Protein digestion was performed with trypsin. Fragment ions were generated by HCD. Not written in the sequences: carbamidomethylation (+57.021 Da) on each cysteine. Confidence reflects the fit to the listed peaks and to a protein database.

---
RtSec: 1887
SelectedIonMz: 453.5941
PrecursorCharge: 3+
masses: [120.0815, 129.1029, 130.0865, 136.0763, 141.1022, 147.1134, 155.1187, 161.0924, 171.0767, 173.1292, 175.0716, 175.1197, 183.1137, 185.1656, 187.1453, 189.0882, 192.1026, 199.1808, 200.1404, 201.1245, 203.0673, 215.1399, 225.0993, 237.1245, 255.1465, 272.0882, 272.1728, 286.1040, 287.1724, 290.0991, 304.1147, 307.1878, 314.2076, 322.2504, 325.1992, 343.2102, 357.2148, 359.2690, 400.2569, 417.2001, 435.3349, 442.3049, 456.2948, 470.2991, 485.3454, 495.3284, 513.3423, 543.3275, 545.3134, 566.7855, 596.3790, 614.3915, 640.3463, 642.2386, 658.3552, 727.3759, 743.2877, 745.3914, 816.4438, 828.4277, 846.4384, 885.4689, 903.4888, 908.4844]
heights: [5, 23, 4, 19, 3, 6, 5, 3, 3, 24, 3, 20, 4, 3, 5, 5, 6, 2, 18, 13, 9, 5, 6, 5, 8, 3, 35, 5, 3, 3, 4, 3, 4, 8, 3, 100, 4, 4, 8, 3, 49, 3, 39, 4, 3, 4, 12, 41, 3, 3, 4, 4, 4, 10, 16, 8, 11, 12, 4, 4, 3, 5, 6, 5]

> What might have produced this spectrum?
AKSIITSDSLAPR 99%

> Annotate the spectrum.
343.21 y3
543.33 y5
456.29 y4
272.17 y2
173.13 int(SI-CO)
175.12 y1
200.14 b2
658.36 y6
201.12 int(SI)
745.39 y7
513.34 b5
203.07 int(SD)
400.26 b4
255.15 y2-NH3
727.38 y7-H2O
903.49 b9
885.47 b9-H2O
215.14 int(IT)
187.15 int(IT-CO)
286.10 int(TSD-H2O)
189.09 int(TS)
816.44 b8
640.35 y6-H2O
596.38 b6-H2O
495.33 b5-H2O
614.39 b6
314.21 int(SII)
304.11 int(TSD)
183.11 b2-NH3
828.43 y8-H2O
846.44 y8
417.20 int(ITSD)
161.09 int(TS-CO)
287.17 b3
442.30 int(KSII)
171.08 int(TS-H2O)
175.07 int(SD-CO)
290.10 int(SDS)
485.35 a5
325.20 y3-H2O
272.09 int(SDS-H2O)

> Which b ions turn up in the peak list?
b2, b3, b4, b5, b6, b8 and b9.

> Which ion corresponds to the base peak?
For m/z 343.2102, the assignment is y3: the last 3 residues (APR), charge 1+.